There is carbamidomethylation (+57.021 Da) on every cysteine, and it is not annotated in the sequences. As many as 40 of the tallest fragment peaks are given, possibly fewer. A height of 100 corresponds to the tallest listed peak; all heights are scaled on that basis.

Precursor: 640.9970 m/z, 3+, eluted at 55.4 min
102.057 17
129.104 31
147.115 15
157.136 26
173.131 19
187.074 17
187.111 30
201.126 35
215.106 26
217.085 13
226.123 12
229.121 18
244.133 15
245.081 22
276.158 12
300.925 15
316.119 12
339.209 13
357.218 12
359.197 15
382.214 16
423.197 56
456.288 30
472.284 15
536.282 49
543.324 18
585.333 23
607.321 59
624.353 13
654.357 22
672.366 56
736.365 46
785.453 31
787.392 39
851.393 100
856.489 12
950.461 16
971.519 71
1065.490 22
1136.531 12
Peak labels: y1+ = 147.115 | y2+ = 276.158 | y3+ = 423.197 | y4+ = 536.282 | y5+ = 607.321 | y6+ = 736.365 | y7+ = 851.393 | y8+ = 950.461 | y9+ = 1065.490 | y10+ = 1136.531 | b2+ = 244.133 | b3+ = 357.218 | b4+ = 456.288 | b5+ = 585.333 | b6+ = 672.366 | b7+ = 785.453 | b8+ = 856.489 | b9+ = 971.519 | y1-H2O+ = 129.104 | y3-CH4SO+ = 359.197 | y4-CH4SO+ = 472.284 | y5-CH4SO+ = 543.324 | y7-CH4SO+ = 787.392 | b2-H2O+ = 226.123 | b3-H2O+ = 339.209 | b6-H2O+ = 654.357 | int. SI-CO = 173.131 | int. AD = 187.074 | int. DV-CO = 187.111 | int. SI = 201.126 | int. DV = 215.106 | int. ES = 217.085 | int. VE = 229.121 | int. DE = 245.081 | int. DEA = 316.119 | immonium E = 102.057
Rank 1: DKLVESIADVDEAIM[+15.9949]EK [0.99]
Calculated monoisotopic mass: 1919.9398 Da
Precursor mass error: +15.3 ppm
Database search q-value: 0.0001
Observed mass: 1919.969 Da

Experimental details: The sample: material: bacterial cells; medium: meat simulation medium; time: exponential growth phase. Digested with trypsin. Mass spectrometer: Q Exactive HF-X. Fragmentation method: HCD.